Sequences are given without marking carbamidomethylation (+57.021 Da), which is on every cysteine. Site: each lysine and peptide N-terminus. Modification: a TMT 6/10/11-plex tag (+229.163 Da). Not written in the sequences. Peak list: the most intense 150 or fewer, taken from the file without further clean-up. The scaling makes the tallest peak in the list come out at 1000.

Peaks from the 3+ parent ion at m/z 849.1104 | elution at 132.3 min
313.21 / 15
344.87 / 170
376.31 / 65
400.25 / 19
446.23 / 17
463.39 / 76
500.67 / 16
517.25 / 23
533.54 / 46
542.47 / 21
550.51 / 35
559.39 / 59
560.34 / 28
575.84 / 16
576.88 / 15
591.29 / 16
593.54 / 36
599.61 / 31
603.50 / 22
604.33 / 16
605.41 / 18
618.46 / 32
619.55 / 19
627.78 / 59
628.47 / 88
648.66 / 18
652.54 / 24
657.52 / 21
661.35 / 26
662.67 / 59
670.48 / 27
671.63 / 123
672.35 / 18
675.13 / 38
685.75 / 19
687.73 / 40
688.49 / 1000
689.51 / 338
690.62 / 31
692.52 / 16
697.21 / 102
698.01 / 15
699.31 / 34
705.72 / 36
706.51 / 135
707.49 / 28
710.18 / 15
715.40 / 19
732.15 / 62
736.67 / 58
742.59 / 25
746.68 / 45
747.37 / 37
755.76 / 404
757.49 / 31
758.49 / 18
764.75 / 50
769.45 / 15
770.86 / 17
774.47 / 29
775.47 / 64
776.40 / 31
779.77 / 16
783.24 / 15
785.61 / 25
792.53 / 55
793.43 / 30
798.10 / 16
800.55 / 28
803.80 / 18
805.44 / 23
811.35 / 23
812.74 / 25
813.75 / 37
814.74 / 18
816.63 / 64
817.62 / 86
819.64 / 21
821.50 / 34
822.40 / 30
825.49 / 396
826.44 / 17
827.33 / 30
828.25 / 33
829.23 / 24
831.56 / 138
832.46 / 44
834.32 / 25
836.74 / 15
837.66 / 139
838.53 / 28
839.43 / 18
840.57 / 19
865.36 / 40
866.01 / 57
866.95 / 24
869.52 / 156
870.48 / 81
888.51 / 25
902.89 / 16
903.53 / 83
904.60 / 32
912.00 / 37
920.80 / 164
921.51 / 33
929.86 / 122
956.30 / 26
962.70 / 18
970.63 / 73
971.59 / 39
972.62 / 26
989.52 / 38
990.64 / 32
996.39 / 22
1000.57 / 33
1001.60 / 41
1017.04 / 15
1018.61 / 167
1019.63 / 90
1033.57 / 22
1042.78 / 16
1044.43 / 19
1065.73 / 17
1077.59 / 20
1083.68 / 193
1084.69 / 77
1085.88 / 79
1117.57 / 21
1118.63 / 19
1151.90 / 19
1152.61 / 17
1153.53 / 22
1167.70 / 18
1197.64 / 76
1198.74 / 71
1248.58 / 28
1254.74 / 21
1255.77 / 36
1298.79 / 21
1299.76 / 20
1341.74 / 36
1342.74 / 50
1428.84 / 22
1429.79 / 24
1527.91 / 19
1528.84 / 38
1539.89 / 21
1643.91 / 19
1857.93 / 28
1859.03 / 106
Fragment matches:
m/z 376.31: y1 +K
m/z 463.39: y2 +S
m/z 688.49: y4 +PQ
m/z 344.87: y4++
m/z 816.63: y5 +Q
m/z 903.53: y6 +S
m/z 1018.61: y7 +D
m/z 559.39: b3 +SEL
m/z 706.51: b4 +F
m/z 869.52: b5 +Y
m/z 970.63: b6 +T
m/z 1083.68: b7 +L
m/z 1197.64: b8 +N
m/z 1254.74: b9 +G
m/z 1341.74: b10 +S
m/z 671.63: b10++
m/z 1428.84: b11 +S
m/z 1857.93: b15
m/z 929.86: b15++
m/z 670.48: y4-H2O
m/z 1000.57: y7-H2O
m/z 1001.60: y7-NH3
m/z 755.76: b12-H2O++
m/z 920.80: y15++ or b15-H2O++
m/z 560.34: b3 13C
m/z 689.51: y4 13C
m/z 707.49: b4 13C
m/z 870.48: b5 13C
m/z 904.60: y6 13C
m/z 971.59: b6 13C
m/z 1019.63: y7 13C
m/z 1084.69: b7 13C
m/z 1198.74: b8 13C
m/z 1429.79: b11 13C
Sequence: SELFYTLNGSSVDSQPQSK
How sure: secure, 99%
Modifications: only the fixed ones; Chemical formula: C106[13C]8H179N25[15N]2O38; Theoretical neutral mass: 2544.3113 Da; Matched intensity: 51%; Bond coverage: 15 of 18; From protein: Ubiquitin carboxyl-terminal hydrolase CYLD (CYLD, Q9NQC7); Neutral mass: 2544.309 Da; Order not shown by the fragments: S1-L3, P16-Q17

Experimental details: The sample was prepared from Homo sapiens. The sample: run type: fraction series; strain: Jurkat; material: cells; health: T-cell acute lymphoblastic leukemia cell line; time: 4 hours; tmt channels: vehicle (DMSO) x3, ALV1 1 µM, ALV2 1 µM; fraction: 17. Proteins were cut into peptides with trypsin. Run on Orbitrap Fusion Lumos, fragmented with CID. Fragment tolerance: 0.5 m/z.